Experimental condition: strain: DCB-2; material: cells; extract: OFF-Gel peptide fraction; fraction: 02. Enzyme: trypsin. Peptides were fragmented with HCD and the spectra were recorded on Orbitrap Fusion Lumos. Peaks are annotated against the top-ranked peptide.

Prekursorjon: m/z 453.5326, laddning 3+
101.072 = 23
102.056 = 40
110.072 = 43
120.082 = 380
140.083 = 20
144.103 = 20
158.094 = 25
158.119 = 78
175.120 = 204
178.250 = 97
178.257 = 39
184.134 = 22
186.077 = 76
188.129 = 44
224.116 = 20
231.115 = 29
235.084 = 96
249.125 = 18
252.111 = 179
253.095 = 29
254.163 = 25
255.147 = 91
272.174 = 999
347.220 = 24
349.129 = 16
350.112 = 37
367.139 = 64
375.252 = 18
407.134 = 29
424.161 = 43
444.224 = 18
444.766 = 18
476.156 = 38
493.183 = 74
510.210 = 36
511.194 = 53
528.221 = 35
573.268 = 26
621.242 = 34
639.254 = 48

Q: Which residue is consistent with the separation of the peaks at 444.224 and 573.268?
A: A difference of 129.044 is observed; it matches glutamate (E), residue mass 129.043.

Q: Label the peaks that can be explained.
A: y1 = 175.12; y2 = 272.17; y4 = 444.22; y5 = 573.27; b2 = 252.11; b3 = 367.14; b4 = 424.16; b5 = 511.19; b6 = 639.25; y1-NH3 = 158.09; y2-H2O = 254.16; y2-NH3 = 255.15; b2-NH3 = 235.08; b3-H2O = 349.13; b3-NH3 = 350.11; b4-NH3 = 407.13; b5-H2O = 493.18; b6-H2O = 621.24; a2 = 224.12; HD internal = 253.10; immonium Q = 101.07; immonium E = 102.06; immonium H = 110.07; immonium F = 120.08

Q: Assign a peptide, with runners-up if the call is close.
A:
  NHDGSQFEGDPR (prob. 99%)

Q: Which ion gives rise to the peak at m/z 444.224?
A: m/z 444.224 = y4; the last 4 residues (GDPR), charge 1+.

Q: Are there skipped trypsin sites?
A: Zero missed sites.

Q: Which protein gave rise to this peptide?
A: Glutamine synthetase (Dhaf_0994, B8FYG7), residues 97 to 108.